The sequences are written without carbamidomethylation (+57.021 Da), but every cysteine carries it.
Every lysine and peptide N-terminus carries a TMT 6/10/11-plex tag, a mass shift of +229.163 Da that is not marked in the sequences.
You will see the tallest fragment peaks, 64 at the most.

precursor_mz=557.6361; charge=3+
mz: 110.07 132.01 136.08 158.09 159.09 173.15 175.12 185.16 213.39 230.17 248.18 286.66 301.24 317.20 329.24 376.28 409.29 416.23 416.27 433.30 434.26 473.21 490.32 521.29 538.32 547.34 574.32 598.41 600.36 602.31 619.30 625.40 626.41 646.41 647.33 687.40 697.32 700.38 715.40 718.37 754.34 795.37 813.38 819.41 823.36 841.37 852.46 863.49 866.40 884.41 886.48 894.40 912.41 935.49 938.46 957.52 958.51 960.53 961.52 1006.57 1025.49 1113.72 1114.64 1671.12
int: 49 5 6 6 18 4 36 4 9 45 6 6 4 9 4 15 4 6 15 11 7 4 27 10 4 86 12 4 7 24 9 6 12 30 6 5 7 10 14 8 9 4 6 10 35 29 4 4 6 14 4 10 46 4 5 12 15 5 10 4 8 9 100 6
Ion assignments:
ion	m/z
y1+	376.28
y2+	490.32
y3+	646.41
b5+	912.41
b6+	1025.49
y7-H2O++	574.32
b5-H2O+	894.40
Y immonium	136.08
tag ion	230.17
Candidate: EM(+15.99)YQDLRNK
Confidence in the match: uncertain, 60%
Alternative assignments: VSPSPTTYRMFR [outside chance, 10%]
More than one peptide fits the precursor and some of the fragments.

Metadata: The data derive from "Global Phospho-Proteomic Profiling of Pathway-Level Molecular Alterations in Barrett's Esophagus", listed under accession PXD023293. The biological source of the sample is Homo sapiens. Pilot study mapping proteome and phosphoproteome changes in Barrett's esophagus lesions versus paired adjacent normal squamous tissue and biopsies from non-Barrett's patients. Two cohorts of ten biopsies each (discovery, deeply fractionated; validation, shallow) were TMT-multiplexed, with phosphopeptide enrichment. Conditions of this sample: material: esophageal biopsy; multiplexed: Barrett's esophagus, paired adjacent normal and non-Barrett's control biopsies. Proteins were proteolysed with trypsin. Run on Q Exactive HF-X. Fragment m/z values are singly charged equivalents where a charge could be assigned, and as recorded otherwise.